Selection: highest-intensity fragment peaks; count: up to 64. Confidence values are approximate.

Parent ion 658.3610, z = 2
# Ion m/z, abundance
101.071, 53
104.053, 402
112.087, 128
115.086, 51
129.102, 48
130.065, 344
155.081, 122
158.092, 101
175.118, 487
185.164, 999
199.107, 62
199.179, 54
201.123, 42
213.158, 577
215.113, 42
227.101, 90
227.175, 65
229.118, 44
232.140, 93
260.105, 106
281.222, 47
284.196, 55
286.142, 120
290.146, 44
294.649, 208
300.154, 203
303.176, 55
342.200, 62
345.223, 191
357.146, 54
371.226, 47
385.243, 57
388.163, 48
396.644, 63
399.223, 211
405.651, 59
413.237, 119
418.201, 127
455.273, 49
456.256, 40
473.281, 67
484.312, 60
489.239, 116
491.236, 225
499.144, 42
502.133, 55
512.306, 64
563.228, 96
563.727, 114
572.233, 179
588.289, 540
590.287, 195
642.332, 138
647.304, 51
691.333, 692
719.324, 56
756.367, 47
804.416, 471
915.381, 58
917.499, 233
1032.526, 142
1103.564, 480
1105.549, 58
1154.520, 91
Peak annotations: 175.118 (y1 +R), 290.146 (y2 +D), 418.201 (y4 +GA), 489.239 (y5 +A), 590.287 (y6 +T), 691.333 (y7 +T), 804.416 (y8 +I), 917.499 (y9 +L), 1032.526 (y10 +D), 1103.564 (y11 +A), 213.158 (b2 +LV), 284.196 (b3 +A), 399.223 (b4 +D), 512.306 (b5 +L), 158.092 (y1-NH3), 185.164 (a2), 371.226 (a4), 484.312 (a5), 199.179 (int LI-CO), 201.123 (int DL-CO), 227.175 (int LI), 229.118 (int DL), 300.154 (int ADL), 342.200 (int DLI), 413.237 (int ADLI), 112.087 (immonium R-NH3)
Suggested sequence: LVADLITTAGADR
Assignment confidence: 99%
Chemical formula: C56H98N16O20
Calculated monoisotopic mass: 1314.7143 Da
Mass error: -5.2 ppm
Precursor neutral mass: 1314.707 Da
Probably co-isolated: AAMQQLPAEHHVEDVGTVMPGMAGR/4 at m/z 658.81, with 232.140 (y2), 303.176 (y3), 491.236 (y5), 588.289 (y6), 719.324 (y7)

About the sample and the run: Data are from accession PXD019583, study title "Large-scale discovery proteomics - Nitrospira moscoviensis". Species: Nitrospira moscoviensis. Conditions of this sample: run type: fraction series; strain: M-1; genome: NZ_CP011801.1; material: cells; medium: NOB mineral salts medium with nitrite; setting: membrane bioreactor, steady state; extract: soluble protein fraction, high pH reversed-phase fractionated; fraction: high pH fraction 5. The digestion used trypsin. The experiment used Q Exactive as its mass spectrometer.